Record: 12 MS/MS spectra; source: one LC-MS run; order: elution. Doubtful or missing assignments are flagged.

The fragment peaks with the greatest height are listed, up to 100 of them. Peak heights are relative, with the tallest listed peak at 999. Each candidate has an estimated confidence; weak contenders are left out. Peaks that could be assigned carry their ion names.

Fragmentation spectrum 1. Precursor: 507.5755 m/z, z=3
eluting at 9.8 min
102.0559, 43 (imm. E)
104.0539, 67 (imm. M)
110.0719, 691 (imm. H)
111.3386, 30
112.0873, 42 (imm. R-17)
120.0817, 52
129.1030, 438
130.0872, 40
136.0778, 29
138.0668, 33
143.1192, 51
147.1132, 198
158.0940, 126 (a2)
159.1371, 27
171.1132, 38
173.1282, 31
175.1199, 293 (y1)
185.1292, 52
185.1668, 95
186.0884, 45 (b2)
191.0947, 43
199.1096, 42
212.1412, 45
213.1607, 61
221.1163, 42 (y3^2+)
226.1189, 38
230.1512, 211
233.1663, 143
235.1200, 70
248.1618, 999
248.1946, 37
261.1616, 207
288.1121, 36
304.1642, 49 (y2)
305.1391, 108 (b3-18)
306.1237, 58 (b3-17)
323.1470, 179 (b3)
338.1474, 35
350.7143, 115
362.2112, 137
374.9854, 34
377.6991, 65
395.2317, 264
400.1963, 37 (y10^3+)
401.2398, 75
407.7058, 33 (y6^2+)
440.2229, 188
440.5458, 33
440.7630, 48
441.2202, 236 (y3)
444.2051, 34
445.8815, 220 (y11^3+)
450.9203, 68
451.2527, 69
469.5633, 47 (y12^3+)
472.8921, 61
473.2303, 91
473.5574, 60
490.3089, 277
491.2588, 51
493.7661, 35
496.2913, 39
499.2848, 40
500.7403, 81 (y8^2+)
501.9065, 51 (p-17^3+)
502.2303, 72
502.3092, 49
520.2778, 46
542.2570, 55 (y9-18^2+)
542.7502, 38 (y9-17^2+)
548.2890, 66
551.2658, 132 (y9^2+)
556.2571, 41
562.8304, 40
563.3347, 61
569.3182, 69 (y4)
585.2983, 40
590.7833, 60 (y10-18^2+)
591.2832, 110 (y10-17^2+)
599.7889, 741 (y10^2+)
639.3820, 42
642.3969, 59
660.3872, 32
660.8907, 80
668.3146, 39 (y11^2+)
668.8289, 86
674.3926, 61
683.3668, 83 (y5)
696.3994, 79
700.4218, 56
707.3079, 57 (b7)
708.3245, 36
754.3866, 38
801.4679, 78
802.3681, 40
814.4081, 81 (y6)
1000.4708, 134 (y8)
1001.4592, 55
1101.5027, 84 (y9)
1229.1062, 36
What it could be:
* NAHPTGEMNKHER - very strong
Calculated mass: 1519.6950 Da
Error: +6.3 ppm
Source protein: succinate dehydrogenase (DEACI_2531, A0A8S0WZ93)
Residues: 187-199

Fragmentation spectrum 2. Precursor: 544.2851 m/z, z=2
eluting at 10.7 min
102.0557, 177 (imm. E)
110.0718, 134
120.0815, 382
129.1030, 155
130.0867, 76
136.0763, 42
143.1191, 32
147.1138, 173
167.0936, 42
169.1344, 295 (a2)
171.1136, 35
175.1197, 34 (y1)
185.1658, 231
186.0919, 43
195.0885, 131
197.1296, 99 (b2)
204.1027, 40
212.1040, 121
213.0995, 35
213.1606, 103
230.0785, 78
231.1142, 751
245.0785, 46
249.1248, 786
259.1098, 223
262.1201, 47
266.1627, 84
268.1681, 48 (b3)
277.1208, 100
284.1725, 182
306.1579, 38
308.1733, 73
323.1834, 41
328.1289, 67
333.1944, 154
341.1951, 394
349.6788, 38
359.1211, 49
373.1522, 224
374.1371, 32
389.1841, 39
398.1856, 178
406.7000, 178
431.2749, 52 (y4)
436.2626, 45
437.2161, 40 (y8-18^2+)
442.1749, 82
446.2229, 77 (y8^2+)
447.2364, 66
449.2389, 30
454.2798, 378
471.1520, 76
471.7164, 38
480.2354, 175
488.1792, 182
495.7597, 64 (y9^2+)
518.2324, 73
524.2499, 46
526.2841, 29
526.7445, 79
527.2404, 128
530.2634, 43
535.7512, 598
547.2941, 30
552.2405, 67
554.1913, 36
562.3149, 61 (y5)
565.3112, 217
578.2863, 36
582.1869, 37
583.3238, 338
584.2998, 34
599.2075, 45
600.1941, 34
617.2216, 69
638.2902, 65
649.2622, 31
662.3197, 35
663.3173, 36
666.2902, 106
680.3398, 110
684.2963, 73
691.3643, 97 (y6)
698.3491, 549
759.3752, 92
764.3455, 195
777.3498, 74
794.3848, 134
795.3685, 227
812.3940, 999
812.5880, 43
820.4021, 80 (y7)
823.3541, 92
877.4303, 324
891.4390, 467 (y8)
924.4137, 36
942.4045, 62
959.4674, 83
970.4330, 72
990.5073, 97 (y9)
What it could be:
* PVAEEMGKAR - strong
Calculated mass: 1086.5492 Da
Error: +5.9 ppm
Source protein: Dihydrolipoyl dehydrogenase (DEACI_0206, A0A8S0Y4F7)
Residues: 177-186

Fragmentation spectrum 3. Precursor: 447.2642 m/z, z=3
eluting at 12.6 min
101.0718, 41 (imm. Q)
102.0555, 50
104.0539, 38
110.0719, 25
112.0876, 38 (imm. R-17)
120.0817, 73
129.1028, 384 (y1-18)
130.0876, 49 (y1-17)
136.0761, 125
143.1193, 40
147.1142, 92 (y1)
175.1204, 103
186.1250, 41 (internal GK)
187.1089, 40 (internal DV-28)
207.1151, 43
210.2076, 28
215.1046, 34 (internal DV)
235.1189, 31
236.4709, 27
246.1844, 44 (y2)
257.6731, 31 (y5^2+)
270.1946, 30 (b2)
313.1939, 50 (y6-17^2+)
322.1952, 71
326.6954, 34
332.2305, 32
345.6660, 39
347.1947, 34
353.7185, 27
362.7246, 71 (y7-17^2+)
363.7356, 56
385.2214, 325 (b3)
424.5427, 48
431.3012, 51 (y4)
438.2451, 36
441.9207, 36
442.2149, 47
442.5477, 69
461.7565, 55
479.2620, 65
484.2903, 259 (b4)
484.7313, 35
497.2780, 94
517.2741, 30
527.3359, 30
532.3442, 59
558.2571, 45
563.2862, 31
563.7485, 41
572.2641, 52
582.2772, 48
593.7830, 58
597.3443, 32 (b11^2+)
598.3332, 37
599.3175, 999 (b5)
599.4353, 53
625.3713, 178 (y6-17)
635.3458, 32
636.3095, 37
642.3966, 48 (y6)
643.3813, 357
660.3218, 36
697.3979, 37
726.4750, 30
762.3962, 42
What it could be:
* RIDVDVQT[Dehydrated]GKVK - strong
Calculated mass: 1338.7619 Da
Error: +6.6 ppm
Source protein: Formate--tetrahydrofolate ligase (fhs, A0A8S0VVP6)
Residues: 572-583

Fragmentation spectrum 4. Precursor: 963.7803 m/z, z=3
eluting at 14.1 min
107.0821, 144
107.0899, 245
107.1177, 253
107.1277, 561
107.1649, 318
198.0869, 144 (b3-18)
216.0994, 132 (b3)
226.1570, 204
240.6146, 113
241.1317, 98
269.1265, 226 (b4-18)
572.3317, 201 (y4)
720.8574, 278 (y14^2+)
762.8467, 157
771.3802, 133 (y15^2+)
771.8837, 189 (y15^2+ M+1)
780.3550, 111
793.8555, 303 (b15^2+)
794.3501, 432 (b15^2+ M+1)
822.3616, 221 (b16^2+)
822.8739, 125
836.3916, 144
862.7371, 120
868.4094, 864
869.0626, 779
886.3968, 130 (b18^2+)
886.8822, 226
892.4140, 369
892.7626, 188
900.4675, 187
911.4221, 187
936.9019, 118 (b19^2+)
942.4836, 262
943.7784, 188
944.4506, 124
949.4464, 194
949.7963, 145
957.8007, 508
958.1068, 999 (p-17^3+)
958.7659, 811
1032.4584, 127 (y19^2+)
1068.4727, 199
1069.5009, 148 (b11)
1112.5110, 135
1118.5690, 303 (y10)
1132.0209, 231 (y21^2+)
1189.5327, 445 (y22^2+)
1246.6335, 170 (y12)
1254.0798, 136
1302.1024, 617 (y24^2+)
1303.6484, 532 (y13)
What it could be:
* AGSAPKDQAQDQETHGGATSSAAEHFLR with a sodium ion in place of a proton (+21.982 Da); the site is not settled - weak

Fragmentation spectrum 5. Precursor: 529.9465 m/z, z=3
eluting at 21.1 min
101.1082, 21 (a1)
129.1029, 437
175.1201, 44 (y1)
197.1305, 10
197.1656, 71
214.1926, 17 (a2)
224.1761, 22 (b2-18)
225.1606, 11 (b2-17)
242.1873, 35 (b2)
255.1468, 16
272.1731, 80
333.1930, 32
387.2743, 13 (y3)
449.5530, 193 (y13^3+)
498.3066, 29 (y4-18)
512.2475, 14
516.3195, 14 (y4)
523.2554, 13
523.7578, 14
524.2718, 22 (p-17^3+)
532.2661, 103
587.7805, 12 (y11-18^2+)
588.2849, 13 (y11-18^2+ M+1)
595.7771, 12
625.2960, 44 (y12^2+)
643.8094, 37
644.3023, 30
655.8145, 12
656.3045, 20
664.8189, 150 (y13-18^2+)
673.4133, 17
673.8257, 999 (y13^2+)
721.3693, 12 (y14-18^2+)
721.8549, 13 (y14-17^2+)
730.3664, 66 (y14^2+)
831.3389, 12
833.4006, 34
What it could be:
* KIPGEPAAAAQELVR, carrying a calcium ion in place of two protons (+37.947 Da) at an undetermined site - weak

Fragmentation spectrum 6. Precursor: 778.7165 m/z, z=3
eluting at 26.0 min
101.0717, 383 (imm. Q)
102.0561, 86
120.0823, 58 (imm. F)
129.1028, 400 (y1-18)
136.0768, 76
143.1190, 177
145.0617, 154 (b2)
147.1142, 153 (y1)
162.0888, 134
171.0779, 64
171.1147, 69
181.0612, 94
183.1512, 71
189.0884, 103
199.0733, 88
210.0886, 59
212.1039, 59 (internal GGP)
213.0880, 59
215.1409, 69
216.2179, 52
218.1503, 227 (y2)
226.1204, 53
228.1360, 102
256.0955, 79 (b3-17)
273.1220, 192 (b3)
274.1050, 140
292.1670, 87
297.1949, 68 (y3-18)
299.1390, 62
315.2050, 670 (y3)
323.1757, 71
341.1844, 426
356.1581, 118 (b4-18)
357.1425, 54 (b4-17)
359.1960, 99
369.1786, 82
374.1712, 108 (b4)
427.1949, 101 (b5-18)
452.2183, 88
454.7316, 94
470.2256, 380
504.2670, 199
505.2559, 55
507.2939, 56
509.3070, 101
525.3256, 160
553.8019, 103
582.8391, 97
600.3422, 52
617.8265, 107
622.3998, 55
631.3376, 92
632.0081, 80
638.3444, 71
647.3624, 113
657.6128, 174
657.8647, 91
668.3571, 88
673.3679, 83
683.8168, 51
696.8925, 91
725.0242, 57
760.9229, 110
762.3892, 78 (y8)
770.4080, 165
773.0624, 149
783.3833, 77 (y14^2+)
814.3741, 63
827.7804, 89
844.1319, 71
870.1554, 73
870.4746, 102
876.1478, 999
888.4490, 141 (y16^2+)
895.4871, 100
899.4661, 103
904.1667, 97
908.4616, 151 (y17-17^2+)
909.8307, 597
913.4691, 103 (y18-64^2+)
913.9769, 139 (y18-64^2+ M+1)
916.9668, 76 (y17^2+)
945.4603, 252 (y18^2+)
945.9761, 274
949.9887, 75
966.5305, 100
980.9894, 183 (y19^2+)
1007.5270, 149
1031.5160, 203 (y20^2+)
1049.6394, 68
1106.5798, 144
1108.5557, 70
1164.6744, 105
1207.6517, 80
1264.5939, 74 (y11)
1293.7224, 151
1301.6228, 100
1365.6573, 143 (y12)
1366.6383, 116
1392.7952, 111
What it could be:
* SGQTAGGPITVTFW[Dioxidation]HSM[Oxidation]GGVPAK - strong
Calculated mass: 2333.1110 Da
Error: +7.1 ppm
Source protein: Bacterial extracellular solute-binding protein (DEACI_1310, A0A8S0XVX2)
Residues: 31-53

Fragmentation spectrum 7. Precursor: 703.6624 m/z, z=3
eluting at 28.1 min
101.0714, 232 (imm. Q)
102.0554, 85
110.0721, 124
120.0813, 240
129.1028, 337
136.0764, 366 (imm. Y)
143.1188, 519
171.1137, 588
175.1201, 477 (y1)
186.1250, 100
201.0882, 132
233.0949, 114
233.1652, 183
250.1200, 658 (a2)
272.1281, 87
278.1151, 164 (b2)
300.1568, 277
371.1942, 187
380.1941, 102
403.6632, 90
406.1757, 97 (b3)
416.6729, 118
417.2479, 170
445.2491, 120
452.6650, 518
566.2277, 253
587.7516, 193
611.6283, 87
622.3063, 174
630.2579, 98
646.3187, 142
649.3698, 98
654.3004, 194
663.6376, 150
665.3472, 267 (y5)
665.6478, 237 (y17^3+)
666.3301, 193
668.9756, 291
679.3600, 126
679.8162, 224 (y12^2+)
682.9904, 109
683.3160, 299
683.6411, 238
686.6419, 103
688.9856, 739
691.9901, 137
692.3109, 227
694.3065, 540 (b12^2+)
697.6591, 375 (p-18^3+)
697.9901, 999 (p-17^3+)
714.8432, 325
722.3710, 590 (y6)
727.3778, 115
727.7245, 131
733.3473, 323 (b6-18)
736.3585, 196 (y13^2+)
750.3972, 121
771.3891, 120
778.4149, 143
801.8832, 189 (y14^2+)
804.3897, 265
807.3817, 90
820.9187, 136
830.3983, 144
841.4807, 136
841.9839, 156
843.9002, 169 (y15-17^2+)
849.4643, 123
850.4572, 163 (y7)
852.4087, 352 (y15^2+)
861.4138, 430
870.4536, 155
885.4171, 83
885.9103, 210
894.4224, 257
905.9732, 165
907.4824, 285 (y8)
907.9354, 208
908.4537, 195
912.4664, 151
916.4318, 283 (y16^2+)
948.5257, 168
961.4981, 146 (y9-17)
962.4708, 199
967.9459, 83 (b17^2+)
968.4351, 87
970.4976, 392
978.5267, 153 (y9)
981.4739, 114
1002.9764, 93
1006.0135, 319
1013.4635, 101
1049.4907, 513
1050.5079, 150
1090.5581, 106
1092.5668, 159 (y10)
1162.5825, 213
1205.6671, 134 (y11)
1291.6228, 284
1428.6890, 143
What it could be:
* NYQTMLDLNAGKGPVYMR and a calcium ion in place of two protons (+37.947 Da), position not fixed by the fragments - strong
Source protein: Adenylyl-sulfate reductase (DEACI_0465, A0A8S0XAH9)
Residues: 301-318

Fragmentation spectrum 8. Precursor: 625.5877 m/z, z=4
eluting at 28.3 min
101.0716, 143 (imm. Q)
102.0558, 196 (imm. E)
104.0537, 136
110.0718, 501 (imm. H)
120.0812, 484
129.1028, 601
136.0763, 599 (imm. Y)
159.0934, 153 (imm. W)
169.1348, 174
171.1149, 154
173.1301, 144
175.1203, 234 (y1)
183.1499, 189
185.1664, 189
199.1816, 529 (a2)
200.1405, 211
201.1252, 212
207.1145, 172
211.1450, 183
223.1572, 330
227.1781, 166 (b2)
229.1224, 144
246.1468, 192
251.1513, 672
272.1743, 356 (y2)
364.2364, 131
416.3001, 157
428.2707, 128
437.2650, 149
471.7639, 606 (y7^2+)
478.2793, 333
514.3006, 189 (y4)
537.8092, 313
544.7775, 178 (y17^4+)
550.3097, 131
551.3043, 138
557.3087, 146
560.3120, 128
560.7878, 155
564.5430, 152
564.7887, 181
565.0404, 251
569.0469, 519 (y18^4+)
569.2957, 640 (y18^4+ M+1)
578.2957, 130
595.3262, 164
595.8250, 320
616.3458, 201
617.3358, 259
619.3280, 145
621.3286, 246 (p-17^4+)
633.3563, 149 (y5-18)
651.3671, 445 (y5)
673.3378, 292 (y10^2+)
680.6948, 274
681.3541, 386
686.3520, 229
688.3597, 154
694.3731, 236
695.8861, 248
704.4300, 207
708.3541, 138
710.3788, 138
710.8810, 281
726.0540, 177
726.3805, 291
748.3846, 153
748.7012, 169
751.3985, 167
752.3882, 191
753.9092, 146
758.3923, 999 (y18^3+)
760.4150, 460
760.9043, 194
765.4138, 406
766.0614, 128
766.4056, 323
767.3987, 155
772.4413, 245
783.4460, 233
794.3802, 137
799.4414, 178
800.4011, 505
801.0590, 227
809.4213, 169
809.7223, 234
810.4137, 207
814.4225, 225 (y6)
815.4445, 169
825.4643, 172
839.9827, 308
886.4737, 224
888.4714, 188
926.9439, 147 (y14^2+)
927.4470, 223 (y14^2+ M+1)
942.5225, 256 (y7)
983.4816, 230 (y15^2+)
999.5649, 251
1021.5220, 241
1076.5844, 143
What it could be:
* LLPPIITENYGQW[Dioxidation]KYHEIPR - strong
Calculated mass: 2498.2958 Da
Error: +10.4 ppm
Source protein: Sulfite reductase (NADPH) (DEACI_0669, A0A8S0X3E4)
Residues: 14-33

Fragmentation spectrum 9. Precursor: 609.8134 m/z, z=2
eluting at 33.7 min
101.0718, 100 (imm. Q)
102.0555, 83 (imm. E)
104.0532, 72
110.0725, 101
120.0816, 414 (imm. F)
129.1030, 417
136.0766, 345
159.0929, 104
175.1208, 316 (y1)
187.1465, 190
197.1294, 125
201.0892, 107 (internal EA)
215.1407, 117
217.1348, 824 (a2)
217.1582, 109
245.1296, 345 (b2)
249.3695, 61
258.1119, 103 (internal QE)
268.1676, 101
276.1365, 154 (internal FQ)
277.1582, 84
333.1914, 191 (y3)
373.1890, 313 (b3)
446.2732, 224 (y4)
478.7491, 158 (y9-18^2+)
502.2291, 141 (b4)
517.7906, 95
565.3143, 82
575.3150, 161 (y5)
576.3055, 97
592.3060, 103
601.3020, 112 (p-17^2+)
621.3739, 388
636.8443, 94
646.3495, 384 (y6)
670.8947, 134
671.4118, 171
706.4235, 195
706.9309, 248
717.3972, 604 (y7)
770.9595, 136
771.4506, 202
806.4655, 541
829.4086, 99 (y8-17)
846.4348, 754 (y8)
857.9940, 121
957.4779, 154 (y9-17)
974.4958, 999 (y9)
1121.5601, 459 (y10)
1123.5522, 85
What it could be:
* PFQEAAEIGTR - very strong
Calculated mass: 1217.6041 Da
Error: +6.7 ppm
Source protein: Stage IV sporulation protein A (DEACI_2607, A0A8S0Y3G1)
Residues: 130-140

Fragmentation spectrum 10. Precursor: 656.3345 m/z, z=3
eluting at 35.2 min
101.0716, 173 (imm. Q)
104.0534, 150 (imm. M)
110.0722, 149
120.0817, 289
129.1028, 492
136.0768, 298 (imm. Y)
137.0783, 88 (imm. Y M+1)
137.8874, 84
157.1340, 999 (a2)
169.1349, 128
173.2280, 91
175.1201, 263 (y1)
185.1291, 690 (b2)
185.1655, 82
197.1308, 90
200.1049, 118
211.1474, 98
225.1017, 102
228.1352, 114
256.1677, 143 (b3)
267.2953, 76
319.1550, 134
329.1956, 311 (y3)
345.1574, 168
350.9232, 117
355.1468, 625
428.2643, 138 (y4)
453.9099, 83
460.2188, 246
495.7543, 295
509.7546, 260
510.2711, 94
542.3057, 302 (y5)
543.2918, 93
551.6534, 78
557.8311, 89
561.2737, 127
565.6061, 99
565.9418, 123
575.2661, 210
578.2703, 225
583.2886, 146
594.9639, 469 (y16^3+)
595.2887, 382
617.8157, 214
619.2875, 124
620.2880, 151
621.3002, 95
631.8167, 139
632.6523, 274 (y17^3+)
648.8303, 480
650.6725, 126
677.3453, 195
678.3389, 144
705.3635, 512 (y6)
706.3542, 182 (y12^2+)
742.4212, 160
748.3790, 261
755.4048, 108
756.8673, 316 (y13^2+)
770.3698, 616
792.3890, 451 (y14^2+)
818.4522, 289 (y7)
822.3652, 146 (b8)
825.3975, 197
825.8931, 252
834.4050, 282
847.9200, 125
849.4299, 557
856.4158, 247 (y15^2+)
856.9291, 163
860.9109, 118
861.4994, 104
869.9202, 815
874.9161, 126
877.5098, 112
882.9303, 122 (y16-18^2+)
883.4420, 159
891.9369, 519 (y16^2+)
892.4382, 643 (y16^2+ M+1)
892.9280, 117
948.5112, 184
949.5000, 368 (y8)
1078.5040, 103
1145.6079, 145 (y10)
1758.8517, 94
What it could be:
* ALAQATDLPVMLYNVPGR + a potassium ion in place of a proton (+37.956 Da) (site open) - strong
Source protein: 4-hydroxy-tetrahydrodipicolinate synthase (dapA, A0A8S0X6H2)
Residues: 125-142

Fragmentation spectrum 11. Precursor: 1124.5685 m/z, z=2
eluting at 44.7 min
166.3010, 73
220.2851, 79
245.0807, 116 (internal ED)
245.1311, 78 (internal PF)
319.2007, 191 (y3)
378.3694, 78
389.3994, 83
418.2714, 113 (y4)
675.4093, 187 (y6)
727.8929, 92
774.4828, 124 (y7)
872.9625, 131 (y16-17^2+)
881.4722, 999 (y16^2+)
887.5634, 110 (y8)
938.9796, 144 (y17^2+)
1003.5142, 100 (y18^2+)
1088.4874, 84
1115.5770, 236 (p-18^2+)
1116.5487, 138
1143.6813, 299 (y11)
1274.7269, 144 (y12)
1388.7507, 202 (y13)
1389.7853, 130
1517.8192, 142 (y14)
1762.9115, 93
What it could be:
* ELEDPFENMGAQLVKEVATK - very strong
Calculated mass: 2247.1093 Da
Error: +5.8 ppm
Source protein: Chaperonin GroEL (groEL, A0A8S0XW11)
Residues: 60-79

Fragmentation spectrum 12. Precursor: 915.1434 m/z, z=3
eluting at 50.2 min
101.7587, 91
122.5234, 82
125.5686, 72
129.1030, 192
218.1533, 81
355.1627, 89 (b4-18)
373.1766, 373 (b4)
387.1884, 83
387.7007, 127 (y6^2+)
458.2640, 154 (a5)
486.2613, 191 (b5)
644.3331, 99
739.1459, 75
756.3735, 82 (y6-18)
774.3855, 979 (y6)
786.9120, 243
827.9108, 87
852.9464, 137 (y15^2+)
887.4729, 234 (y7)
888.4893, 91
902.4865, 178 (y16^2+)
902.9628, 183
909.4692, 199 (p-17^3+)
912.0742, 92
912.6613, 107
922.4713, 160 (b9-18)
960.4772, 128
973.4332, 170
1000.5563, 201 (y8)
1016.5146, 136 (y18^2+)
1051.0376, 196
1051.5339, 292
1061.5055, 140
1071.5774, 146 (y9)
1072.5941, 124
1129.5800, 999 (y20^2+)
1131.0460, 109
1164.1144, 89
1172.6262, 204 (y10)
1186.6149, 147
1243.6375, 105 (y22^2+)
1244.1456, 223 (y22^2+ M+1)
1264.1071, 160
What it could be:
* TGVDLPELDVPGQDLTALLPEEMLR + a sodium ion in place of a proton (+21.982 Da) (site open) - weak

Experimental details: Sample source (organism): Acididesulfobacillus acetoxydans. Conditions of this sample: strain: DSM 29876; material: cells; medium: anoxic basal medium with glycerol and yeast extract; time: mid-exponential phase; treatment: sulfate as electron acceptor (20 mM sulfate). The digest was prepared with trypsin. The measurements used Orbitrap Exploris 480 as the mass spectrometer and HCD for fragmentation.